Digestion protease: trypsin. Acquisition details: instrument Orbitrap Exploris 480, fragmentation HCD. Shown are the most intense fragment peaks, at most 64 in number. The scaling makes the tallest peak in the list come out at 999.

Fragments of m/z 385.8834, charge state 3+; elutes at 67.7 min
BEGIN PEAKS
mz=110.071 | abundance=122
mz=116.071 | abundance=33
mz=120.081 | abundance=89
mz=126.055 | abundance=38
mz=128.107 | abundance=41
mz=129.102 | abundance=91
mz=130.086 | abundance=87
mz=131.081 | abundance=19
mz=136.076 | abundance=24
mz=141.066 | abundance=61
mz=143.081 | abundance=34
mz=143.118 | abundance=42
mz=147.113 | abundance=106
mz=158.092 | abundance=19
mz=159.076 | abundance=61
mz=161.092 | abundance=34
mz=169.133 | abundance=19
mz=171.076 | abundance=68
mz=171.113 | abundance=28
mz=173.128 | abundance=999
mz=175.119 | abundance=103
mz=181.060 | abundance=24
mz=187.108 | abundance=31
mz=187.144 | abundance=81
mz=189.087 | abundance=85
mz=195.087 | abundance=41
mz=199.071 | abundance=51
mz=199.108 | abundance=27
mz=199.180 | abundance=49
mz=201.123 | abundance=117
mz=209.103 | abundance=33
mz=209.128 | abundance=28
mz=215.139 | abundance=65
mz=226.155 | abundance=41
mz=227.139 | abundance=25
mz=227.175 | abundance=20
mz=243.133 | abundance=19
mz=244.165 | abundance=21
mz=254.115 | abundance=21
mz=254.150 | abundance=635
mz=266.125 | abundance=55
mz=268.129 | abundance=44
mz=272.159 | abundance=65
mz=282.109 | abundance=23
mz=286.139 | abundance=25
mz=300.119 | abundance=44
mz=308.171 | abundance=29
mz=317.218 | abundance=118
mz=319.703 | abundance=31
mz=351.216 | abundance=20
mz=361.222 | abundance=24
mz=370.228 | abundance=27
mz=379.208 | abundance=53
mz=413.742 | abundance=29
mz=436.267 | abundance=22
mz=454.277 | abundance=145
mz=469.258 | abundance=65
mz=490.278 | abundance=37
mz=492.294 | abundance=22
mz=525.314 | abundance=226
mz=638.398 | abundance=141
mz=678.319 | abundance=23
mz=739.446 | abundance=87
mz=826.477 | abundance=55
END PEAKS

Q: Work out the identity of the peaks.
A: 147.113 = y1 +K, 317.218 = y3 +GL, 454.277 = y4 +H, 525.314 = y5 +A, 638.398 = y6 +L, 319.703 = y6(2+), 739.446 = y7 +T, 370.228 = y7(2+), 826.477 = y8 +S, 413.742 = y8(2+), 201.123 = b2 +SL, 129.102 = y1-H2O, 130.086 = y1-NH3, 436.267 = y4-H2O, 361.222 = y7-H2O(2+), 469.258 = y9-H2O(2+), 173.128 = a2, 143.118 = internal-GL-CO, 161.092 = internal-ST-CO, 171.076 = internal-ST-H2O, 171.113 = internal-GL, 187.144 = internal-TL-CO, 189.087 = internal-ST, 195.087 = internal-HG, 209.103 = internal-AH, 215.139 = internal-TL, 243.133 = internal-LE, 266.125 = internal-AHG, 308.171 = internal-HGL, 379.208 = internal-LAHG, 110.071 = imm(H)

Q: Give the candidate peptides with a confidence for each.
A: SLESTLAHGLK
Chance of being right: 99%
Other possibilities: none in contention

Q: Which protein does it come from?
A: Peripherin-2 (PRPH2, P17810), residues 125 to 135.